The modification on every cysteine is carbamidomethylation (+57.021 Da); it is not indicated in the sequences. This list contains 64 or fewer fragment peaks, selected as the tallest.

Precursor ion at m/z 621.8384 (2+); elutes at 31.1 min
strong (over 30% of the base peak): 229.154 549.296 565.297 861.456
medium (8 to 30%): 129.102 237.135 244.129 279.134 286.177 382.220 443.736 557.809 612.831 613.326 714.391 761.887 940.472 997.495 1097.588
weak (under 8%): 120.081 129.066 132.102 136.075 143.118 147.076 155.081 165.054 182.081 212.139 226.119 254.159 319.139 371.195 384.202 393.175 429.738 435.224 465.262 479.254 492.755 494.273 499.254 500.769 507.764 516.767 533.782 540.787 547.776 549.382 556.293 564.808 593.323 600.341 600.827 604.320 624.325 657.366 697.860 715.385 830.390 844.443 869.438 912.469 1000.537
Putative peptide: GAPRFGGSRAGPL
Probability correct: 99%
Other possibilities: none close
Molecular formula: C54H87N19O15 | Monoisotopic mass: 1241.6629 Da | Precursor mass error: -0.5 ppm | Explained intensity: 57% | Bonds covered: 11 of 12 | From protein: Probable ATP-dependent RNA helicase DDX5 (DDX5, P17844) | Neutral mass: 1241.662 Da | Residues the ladder does not order: S8-R9
Explained peaks:
* 120.08 = F immonium
* 129.07 = b2
* 132.10 = y1
* 155.08 = internal GP
* 226.12 = b3
* 229.15 = y2
* 254.16 = internal PR
* 286.18 = y3
* 382.22 = b4
* 435.22 = b9-NH3++
* 443.74 = b9++
* 479.25 = b10++
* 499.25 = b11-NH3++
* 500.77 = y10-NH3++
* 507.76 = b11++
* 547.78 = b12-NH3++
* 549.30 = y11-NH3++
* 556.29 = b12++
* 557.81 = y11++
* 593.32 = y12++
* 600.34 = y6
* 612.83 = p-H2O++
* 613.33 = p-NH3++
* 657.37 = y7
* 714.39 = y8
* 861.46 = y9
* 869.44 = b9-NH3
* 940.47 = b10-NH3
* 997.50 = b11-NH3
* 1000.54 = y10-NH3
* 1097.59 = y11-NH3

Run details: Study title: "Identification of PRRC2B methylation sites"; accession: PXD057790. The biological material was derived from Homo sapiens. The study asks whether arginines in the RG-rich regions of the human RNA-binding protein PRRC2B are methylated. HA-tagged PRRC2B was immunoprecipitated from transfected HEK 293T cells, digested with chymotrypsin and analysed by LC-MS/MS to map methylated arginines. Sample conditions: strain: HEK 293T; extract: chymotrypsin digest. The protein sample was treated with chymotrypsin for digestion. Note that the data were acquired on Q Exactive with HCD fragmentation.